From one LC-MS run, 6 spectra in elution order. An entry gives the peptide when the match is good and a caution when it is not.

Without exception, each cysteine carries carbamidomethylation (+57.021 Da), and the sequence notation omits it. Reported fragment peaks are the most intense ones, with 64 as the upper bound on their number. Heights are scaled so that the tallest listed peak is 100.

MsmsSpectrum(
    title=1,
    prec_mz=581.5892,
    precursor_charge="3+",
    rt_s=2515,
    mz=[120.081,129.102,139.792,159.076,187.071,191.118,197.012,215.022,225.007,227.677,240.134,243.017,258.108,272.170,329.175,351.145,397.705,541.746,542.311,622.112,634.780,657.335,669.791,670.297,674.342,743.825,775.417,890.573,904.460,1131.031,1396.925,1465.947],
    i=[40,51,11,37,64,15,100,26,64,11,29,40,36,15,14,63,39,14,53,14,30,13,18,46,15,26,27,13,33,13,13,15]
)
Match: DAAFAADGDDHN[+0.9840]NRPR - leaning; or DAAFAADGDDHNN[+0.9840]RPR - doubtful
The doubt is over which residue is modified.
Peak assignments, taking the likeliest candidate: y(2) 272.170, y(4) 542.311, y(5) 657.335, y(5)^2 329.175, y(6)^2 397.705, y(12)^2 669.791, b(2) 187.071, b(3) 258.108, a(2) 159.076, imm(F) 120.081

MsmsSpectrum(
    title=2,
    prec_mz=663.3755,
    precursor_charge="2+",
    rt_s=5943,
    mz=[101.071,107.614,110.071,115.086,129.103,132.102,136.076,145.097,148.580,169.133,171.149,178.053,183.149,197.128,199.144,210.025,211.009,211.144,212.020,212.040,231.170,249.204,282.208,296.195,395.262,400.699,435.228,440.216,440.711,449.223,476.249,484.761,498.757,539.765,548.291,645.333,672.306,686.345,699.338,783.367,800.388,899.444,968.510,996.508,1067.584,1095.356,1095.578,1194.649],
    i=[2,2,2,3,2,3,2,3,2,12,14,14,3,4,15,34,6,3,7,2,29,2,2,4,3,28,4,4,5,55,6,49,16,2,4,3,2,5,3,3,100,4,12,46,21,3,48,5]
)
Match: TAIRDENPVVVL - confident
Mods: none; Cleavage: one end was not made by the enzyme; Order not shown by the fragments: T1-E6
Peak assignments: y(1) 132.102, y(2) 231.170, b(6) 686.345, b(7) 800.388, b(7)^2 400.699, b(8)^2 449.223, b(9) 996.508, b(9)^2 498.757, b(10) 1095.578, b(10)^2 548.291, b(11) 1194.649, b(7)-17 783.367, b(8)-18^2 440.216, b(8)-17^2 440.711, a(2) 145.097, a(9) 968.510, a(10) 1067.584, int PV-28 169.133, int VV-28 171.149, int PV 197.128, int VV 199.144, int PVV 296.195, int PVVV 395.262

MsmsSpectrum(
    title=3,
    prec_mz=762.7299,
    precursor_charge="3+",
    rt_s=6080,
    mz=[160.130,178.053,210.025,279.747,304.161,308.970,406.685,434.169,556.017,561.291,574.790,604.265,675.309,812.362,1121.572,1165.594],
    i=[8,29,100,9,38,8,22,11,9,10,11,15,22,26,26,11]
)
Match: FGNDPVLHTALPVIHAGQN[+0.9840]ER - fairly confident
Mods: deamidation on N19; Order not shown by the fragments: F1-D4, P5-L11, P12-I14, G17-N19, E20-R21
Peak assignments: y(2) 304.161, y(5) 604.265, y(6) 675.309, y(7) 812.362, y(7)^2 406.685, y(10) 1121.572, y(10)^2 561.291, b(4) 434.169, b(11) 1165.594, b(11)-17^2 574.790

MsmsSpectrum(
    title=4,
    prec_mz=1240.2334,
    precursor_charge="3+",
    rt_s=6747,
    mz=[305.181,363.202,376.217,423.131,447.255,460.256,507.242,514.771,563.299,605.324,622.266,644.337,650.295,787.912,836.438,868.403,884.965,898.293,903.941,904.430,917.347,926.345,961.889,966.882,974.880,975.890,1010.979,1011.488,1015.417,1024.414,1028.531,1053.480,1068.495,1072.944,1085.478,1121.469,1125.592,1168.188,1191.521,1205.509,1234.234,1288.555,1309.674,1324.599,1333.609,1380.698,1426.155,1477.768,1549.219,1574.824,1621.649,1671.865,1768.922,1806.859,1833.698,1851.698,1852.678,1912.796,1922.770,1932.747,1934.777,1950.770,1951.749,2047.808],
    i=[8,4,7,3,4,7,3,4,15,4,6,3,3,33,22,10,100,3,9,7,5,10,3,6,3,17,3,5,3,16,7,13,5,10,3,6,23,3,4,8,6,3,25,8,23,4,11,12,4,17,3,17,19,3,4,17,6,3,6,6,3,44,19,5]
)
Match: FAKCDFVGQPGFNDDDVPPPPAPSPPPSAASAAASAK, carrying a calcium ion in place of two protons (+37.947 Da) at an undetermined site - fairly confident
Peak assignments: y(3) 305.181, y(4) 376.217, y(5) 447.255, y(7) 605.324, y(12) 1028.531, y(12)^2 514.771, y(13) 1125.592, y(13)^2 563.299, y(15) 1309.674, y(16) 1380.698, y(17) 1477.768, y(18) 1574.824, y(18)^2 787.912, y(19) 1671.865, y(19)^2 836.438, y(20) 1768.922, y(20)^2 884.965, y(28)^2 1333.609, y(30)^2 1426.155, y(32)^2 1549.219, b(4) 507.242, b(5) 622.266, b(7) 868.403, b(9) 1053.480, b(14) 1621.649, b(16) 1851.698, b(16)^2 926.345, b(17) 1950.770, b(17)^2 975.890, b(18) 2047.808, b(18)^2 1024.414, b(19)^2 1072.944, b(20)^2 1121.469, b(22)^2 1205.509, y(28)-18^2 1324.599, b(16)-18 1833.698, b(16)-18^2 917.347, b(17)-18 1932.747, b(17)-18^2 966.882, b(18)-18^2 1015.417, b(24)-18^2 1288.555, a(17) 1922.770, prec-18^3 1234.234, int PPPA 363.202, int CDF 423.131, int PPPPA 460.256

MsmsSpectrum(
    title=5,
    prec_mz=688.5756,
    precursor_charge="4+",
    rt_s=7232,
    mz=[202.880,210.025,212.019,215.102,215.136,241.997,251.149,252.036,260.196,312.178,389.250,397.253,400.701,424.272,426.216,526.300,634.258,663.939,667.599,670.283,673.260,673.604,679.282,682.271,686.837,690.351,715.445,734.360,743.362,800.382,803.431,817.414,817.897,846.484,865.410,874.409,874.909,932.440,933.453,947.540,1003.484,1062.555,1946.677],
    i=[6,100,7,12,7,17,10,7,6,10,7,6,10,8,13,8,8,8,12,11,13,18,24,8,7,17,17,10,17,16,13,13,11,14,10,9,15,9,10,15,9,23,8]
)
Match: KADFDLLLCHTGNFDADQYEHLK picked at isotope +1 - fairly confident
Mods: only the fixed ones; Order not shown by the fragments: K1-L6, L8-N13, F14-D15, Q18-Y19, L22-K23
Peak assignments: y(2) 260.196, y(3) 397.253, y(4) 526.300, y(6) 817.414, y(7) 932.440, y(8) 1003.484, b(6) 690.351, b(7) 803.431, b(13)^2 743.362, b(15)^2 874.409, y(6)-17 800.382, y(6)-17^2 400.701, b(13)-18^2 734.360, b(15)-18^2 865.410, b(15)^2 13C 874.909

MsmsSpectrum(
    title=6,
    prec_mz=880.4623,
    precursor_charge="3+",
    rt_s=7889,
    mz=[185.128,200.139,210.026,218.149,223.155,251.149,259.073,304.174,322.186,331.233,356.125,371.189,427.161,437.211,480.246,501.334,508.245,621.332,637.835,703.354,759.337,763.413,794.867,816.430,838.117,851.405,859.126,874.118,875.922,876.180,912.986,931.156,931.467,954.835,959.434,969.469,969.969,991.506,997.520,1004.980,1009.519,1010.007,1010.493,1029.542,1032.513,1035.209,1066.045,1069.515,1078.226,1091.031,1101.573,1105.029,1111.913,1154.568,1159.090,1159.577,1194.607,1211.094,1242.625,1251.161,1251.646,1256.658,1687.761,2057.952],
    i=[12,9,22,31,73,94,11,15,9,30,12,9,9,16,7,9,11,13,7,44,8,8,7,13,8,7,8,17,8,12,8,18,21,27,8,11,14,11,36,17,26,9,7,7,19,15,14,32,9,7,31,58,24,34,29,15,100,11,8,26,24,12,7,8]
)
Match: HLADAICGEVLSLRDESAAEAVLAK picked at isotope +1 - fairly confident
Mods: only the fixed ones; Order not shown by the fragments: C7-A18, A24-K25
Peak assignments: y(2) 218.149, y(3) 331.233, y(5) 501.334, y(19)^2 1009.519, y(20)^2 1066.045, y(21)^2 1101.573, y(22)^2 1159.090, y(23)^2 1194.607, y(24)^2 1251.161, b(2) 251.149, b(3) 322.186, b(4) 437.211, b(5) 508.245, b(6) 621.332, b(18)^2 969.469, b(19)^2 1004.980, b(20)^2 1069.515, b(21)^2 1105.029, b(22)^2 1154.568, b(23)^2 1211.094, y(2)-18 200.139, y(12)-17 1242.625, b(3)-18 304.174, a(2) 223.155, prec-18^3 874.118, int LA 185.128, int LADA 371.189, b(18)^2 13C 969.969

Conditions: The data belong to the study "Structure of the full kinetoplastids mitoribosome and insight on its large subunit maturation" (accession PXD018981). Species in the dataset: Leishmania tarentolae and Trypanosoma cruzi cruzi. Peptides were produced with trypsin as the protease. Mass spectrometer: Q Exactive.